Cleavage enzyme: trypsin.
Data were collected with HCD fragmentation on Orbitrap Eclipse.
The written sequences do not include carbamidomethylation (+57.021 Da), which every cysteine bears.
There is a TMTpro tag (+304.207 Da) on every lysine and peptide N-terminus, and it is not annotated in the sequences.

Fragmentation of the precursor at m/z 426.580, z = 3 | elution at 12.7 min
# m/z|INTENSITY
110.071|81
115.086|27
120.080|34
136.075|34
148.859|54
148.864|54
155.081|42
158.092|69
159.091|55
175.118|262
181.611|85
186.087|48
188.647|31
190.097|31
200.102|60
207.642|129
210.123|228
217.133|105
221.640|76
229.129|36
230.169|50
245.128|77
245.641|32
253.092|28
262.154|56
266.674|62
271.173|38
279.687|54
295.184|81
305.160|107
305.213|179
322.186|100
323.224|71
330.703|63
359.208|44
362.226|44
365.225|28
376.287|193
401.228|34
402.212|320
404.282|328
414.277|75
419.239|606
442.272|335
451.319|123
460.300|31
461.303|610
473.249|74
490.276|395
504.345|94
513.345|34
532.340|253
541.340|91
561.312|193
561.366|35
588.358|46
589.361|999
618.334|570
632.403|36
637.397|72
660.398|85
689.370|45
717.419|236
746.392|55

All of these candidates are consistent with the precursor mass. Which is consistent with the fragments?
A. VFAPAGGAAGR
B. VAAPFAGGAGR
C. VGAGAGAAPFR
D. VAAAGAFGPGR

VGAGAGAAPFR, choice C.

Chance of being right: 0.99
Fragment matches: 120.08 [immonium F]; 158.09 [y1-NH3]; 175.12 [y1]; 186.09 [int(GAG)]; 200.10 [int(AGA)]; 210.12 [y3^2]; 217.13 [int(PF-CO)]; 245.13 [int(PF)]; 245.64 [y4^2]; 305.16 [y2-NH3]; 305.21 [whole tag]; 322.19 [y2]; 376.29 [a1]; 401.23 [y3-H2O]; 402.21 [y3-NH3]; 404.28 [b1]; 419.24 [y3]; 461.30 [b2]; 473.25 [y4-NH3]; 490.28 [y4]; 504.35 [a3]; 532.34 [b3]; 561.31 [y5]; 561.37 [a4]; 589.36 [b4]; 618.33 [y6]; 632.40 [a5]; 660.40 [b5]; 689.37 [y7]; 717.42 [b6]; 746.39 [y8]